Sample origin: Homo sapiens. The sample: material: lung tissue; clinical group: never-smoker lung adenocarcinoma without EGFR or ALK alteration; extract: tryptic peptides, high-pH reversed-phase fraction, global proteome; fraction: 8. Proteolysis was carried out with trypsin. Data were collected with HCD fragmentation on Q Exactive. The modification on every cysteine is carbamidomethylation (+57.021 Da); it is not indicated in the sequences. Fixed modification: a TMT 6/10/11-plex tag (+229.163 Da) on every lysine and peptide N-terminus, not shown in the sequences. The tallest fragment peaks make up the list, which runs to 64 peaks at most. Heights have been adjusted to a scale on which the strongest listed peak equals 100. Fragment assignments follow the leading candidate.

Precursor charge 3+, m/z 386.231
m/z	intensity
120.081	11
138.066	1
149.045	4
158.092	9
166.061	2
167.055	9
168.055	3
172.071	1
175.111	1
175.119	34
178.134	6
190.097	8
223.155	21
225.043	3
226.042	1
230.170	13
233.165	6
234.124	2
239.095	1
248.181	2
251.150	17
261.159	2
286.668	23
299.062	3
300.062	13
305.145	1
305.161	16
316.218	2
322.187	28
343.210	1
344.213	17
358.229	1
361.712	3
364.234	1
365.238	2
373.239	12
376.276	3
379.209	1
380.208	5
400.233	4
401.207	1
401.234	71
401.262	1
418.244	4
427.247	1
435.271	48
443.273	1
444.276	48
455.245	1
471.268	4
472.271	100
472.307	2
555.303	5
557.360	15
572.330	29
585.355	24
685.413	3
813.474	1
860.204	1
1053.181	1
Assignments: y1 +R (175.119), y2 +F (322.187), y3 +I (435.271), y4 +H (572.330), y4++ (286.668), y5 +I (685.413), y5++ (343.210), y7 +GA (813.474), b1 +N (344.213), b2 +G (401.234), b3 +A (472.271), b4 +I (585.355), b5++ +H (361.712), y1-NH3 (158.092), y2-NH3 (305.161), y3-NH3 (418.244), y4-NH3 (555.303), b3-NH3 (455.245), a1 (316.218), a2 (373.239), a3 (444.276), a4 (557.360), int. IH-CO (223.155), int. IF-CO (233.165), int. IH (251.150), int. IF (261.159), int. IHI (364.234), int. GAIH (379.209), imm. F (120.081), intact tag (230.170)
Possible peptides:
1) NGAIHIFR, 99%
Theoretical neutral mass: 1155.6716 Da | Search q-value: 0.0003 | Protein: Periostin (POSTN, Q15063) | Species: Homo sapiens | Precursor neutral mass: 1155.671 Da | Residues the ladder does not order: none